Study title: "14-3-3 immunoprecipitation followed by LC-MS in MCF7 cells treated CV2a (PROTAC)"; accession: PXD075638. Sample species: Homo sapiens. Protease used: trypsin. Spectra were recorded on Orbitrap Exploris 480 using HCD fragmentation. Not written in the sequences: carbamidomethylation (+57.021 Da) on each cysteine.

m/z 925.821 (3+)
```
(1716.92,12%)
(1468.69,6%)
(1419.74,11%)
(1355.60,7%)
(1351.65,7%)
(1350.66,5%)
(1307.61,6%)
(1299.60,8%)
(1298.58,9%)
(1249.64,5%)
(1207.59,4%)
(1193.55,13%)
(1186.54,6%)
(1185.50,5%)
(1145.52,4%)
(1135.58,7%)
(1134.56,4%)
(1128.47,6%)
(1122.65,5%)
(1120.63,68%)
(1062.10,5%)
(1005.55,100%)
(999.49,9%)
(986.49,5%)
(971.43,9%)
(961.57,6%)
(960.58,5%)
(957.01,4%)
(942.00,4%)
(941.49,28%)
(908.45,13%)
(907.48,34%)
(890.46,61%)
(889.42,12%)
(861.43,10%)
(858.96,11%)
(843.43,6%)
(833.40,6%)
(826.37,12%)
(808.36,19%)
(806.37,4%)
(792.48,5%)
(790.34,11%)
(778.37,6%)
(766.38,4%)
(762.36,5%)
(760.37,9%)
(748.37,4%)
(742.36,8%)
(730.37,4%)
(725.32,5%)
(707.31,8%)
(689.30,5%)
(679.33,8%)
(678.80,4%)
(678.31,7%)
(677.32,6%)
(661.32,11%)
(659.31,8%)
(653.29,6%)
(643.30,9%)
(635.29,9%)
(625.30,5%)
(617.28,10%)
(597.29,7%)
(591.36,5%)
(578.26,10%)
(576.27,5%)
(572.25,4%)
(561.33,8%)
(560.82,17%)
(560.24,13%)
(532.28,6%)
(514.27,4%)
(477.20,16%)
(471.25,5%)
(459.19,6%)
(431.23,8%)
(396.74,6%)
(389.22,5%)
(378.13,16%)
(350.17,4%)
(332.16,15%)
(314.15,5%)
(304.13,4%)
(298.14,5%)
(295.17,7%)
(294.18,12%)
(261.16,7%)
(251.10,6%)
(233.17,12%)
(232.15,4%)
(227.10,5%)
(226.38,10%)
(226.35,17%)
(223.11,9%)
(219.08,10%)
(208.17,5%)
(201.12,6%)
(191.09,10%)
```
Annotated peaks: y18^2 = 1005.55, y9 = 1120.63, y9^2 = 560.82, b3 = 332.16, y15 = 1716.92, int PPV = 294.18, y12 = 1419.74, y15^2 = 858.96, a2 = 191.09, b2 = 219.08, b6-H2O = 635.29, int PSLPSD = 597.29, b6 = 653.29, a6 = 625.30, b3-H2O = 314.15, y19^2 = 1062.10, b7-H2O = 748.37, b7 = 766.38, y17^2 = 957.01
Best hit: SMLSSFLPPVPSLPSDPPEHFPLRK, strong
Mods: none
Molecular formula: C129H199N31O35S
Bonds covered: 8 of 24
Organism: Homo sapiens
Observed mass: 2774.441 Da
Stretches of unproven order: S1-M2, S4-F6, P9-V10, P11-L13, P14-D16, P17-K25